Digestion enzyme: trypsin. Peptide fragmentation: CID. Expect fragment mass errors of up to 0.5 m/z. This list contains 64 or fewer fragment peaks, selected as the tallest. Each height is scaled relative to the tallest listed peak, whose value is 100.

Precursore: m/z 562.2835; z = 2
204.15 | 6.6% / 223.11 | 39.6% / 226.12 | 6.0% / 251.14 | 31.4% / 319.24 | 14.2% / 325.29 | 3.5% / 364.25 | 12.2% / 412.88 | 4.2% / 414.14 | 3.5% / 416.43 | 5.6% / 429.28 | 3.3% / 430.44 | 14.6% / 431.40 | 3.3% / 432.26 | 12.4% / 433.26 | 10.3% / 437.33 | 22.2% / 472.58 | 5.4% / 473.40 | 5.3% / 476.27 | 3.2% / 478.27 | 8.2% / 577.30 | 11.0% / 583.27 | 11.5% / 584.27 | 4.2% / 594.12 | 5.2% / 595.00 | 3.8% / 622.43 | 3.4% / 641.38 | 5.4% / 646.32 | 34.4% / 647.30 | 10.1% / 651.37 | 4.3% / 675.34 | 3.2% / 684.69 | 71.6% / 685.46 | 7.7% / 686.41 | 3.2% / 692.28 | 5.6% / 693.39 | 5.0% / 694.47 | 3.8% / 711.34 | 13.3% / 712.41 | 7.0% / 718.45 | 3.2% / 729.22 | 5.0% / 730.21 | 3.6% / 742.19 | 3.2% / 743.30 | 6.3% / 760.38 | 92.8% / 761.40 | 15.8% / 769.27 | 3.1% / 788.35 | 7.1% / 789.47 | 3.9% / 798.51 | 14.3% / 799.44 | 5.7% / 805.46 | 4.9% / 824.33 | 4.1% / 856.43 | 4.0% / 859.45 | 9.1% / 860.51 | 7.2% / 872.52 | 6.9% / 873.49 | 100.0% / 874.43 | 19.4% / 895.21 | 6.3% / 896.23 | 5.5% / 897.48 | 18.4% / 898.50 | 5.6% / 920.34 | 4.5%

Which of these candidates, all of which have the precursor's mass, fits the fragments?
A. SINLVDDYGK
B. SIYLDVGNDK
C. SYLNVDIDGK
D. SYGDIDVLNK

(C)

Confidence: 99%
Interpreted peaks:
y2 204.15
a2 223.11
b2 251.14
y3 319.24
b3 364.25
y4 432.26
y8(2+) 437.33
b4 478.27
b5 577.30
y6 646.32
y6 M+1 647.30
b6-NH3 675.34
b6 692.28
y7 760.38
y7 M+1 761.40
b7-NH3 788.35
b7-NH3 M+1 789.47
b7 805.46
y8-NH3 856.43
y8 873.49
y8 M+1 874.43